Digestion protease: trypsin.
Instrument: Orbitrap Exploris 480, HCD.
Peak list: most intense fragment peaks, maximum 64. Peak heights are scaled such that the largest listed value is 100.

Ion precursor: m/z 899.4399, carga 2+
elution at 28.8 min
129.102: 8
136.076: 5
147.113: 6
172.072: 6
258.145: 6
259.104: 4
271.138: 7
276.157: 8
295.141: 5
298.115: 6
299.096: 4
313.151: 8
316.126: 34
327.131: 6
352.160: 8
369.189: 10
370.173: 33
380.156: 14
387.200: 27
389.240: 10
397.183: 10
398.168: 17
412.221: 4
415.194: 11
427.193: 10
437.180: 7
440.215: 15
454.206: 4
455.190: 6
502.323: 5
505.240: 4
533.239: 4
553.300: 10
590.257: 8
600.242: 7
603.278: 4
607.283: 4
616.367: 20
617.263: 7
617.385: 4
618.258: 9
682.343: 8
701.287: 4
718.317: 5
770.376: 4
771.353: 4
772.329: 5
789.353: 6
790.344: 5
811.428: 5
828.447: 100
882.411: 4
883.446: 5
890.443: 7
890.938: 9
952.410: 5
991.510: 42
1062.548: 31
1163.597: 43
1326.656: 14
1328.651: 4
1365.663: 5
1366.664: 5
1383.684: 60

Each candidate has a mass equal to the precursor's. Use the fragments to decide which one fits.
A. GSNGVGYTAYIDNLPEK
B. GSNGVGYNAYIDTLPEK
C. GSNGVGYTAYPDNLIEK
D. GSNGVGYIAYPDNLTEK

Candidate C.

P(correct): 0.99
Annotation: y1-H2O (129.102); imm(Y) (136.076); y1 (147.113); int NG (172.072); y2-H2O (258.145); b3 (259.104); int NGV (271.138); y2 (276.157); b4-H2O (298.115); b4-NH3 (299.096); b4 (316.126); int PDN (327.131); a5 (387.200); y3 (389.240); b5-H2O (397.183); b5-NH3 (398.168); b5 (415.194); int PDNL (440.215); b6-H2O (454.206); b6-NH3 (455.190); y4 (502.323); int PDNLI (553.300); y5 (616.367); b7-H2O (617.263); b7-NH3 (618.258); int PDNLIE (682.343); b8-H2O (718.317); b9-H2O (789.353); b9-NH3 (790.344); y7-NH3 (811.428); y7 (828.447); b10-H2O (952.410); y8 (991.510); y9 (1062.548); y10 (1163.597); y11 (1326.656); y12-H2O (1365.663); y12-NH3 (1366.664); y12 (1383.684)